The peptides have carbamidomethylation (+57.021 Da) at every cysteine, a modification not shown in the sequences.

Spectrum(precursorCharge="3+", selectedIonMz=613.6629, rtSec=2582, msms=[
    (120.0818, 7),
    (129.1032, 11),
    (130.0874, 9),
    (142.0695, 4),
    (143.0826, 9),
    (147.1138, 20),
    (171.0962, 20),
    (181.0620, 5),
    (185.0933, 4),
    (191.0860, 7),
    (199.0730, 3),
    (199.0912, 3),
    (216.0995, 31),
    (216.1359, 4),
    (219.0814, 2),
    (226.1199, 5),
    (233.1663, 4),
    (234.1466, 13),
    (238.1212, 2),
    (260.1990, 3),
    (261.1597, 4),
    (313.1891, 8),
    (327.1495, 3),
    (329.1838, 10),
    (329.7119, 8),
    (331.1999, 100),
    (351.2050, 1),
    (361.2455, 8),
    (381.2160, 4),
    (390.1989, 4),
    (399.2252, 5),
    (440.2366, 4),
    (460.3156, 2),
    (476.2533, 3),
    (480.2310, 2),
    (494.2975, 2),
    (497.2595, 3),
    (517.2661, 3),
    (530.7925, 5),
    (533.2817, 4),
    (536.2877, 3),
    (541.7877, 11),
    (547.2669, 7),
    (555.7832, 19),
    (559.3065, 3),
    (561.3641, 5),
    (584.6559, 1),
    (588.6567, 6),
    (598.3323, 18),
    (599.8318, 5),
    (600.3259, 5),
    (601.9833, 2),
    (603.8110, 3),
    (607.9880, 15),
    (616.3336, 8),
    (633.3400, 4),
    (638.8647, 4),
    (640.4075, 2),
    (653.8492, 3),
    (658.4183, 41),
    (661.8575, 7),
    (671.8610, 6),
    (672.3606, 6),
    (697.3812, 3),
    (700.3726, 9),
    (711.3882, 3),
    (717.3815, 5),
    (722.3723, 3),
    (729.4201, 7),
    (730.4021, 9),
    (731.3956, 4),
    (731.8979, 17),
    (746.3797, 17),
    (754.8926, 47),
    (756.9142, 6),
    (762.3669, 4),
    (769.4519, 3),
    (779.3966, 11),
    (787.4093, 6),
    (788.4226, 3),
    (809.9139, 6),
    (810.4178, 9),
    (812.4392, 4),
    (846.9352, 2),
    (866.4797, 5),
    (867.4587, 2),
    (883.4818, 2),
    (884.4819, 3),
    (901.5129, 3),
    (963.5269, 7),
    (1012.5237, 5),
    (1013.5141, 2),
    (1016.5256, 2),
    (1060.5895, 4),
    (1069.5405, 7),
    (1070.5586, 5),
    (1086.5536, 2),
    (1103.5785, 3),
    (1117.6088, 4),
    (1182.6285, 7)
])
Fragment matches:
ion	m/z
y1 +K	147.1138
y2 +S	234.1466
y3 +P	331.1999
y5 +AD	517.2661
y6 +V	616.3336
y7 +L	729.4201
y8 +H	866.4797
y9 +P	963.5269
y10 +P	1060.5895
y10^2	530.7925
y11 +G	1117.6088
y11^2	559.3065
y13^2 +PQ	671.8610
y14^2 +G	700.3726
y15^2 +L	756.9142
b13^2	697.3812
b14^2 +D	754.8926
b16^2 +PS	846.9352
y1-18	129.1032
y1-17	130.0874
y2-18	216.1359
y3-18	313.1891
y16-17^2	812.4392
b14-17^2	746.3797
parent-17^3	607.9880
int PS	185.0933
int PQ	226.1199
int LVAD	399.2252
int PHLVAD	633.3400
y13^2 isotope	672.3606
Peptide candidates: {"[Acetyl]-RQLGPQGPPHLVADPSK": "very likely"}
PTMs: acetylation on the N-terminus
Matched intensity: 44%
Cleavages seen: 14 of 16
Residues whose order the peaks leave open: R1-Q2, P5-Q6

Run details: Sample source (organism): Homo sapiens. Proteins were digested with trypsin. The fragmentation method was HCD.